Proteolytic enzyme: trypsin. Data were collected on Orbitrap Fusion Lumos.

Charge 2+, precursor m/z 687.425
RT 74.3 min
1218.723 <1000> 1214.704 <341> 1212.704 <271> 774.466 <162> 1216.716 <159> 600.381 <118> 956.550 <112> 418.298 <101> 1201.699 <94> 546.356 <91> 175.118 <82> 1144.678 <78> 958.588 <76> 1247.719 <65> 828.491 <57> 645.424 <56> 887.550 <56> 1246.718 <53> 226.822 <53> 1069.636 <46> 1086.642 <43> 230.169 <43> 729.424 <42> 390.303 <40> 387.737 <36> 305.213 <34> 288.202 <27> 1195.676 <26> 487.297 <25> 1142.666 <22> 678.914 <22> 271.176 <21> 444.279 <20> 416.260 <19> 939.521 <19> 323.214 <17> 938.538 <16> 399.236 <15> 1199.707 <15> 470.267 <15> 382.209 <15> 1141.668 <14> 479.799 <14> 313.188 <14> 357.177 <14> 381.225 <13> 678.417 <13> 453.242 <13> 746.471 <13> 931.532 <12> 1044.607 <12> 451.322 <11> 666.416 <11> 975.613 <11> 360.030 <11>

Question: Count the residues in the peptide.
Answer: Residues: 9.

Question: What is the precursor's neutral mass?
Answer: The value is 1372.835 Da, the product of (m/z − 1.00728) and 2.

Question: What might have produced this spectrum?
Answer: (+304.21)-LQVELAQLR, confident, 99%

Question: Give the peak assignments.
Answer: b4 774.466; y5 600.381; y8 956.550; b1 418.298; b2 546.356; y1 175.118; b6 958.588; y7 828.491; b3 645.424; b5 887.550; b7 1086.642; y6 729.424; a1 390.303; tag ion 305.213; y2 288.202; y4 487.297; prec-NH3 2+ 678.914; y2-NH3 271.176; y3 416.260; y8-NH3 939.521; y8-H2O 938.538; y3-NH3 399.236; y4-NH3 470.267; internal-LAQ 313.188; internal-QVE 357.177; prec-H2O 2+ 678.417; a4 746.471

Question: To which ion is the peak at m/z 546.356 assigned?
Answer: Peak at m/z 546.356, assigned b2: the first 2 residues (LQ), charge 1+.

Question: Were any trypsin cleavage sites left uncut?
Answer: Missed cleavages: none.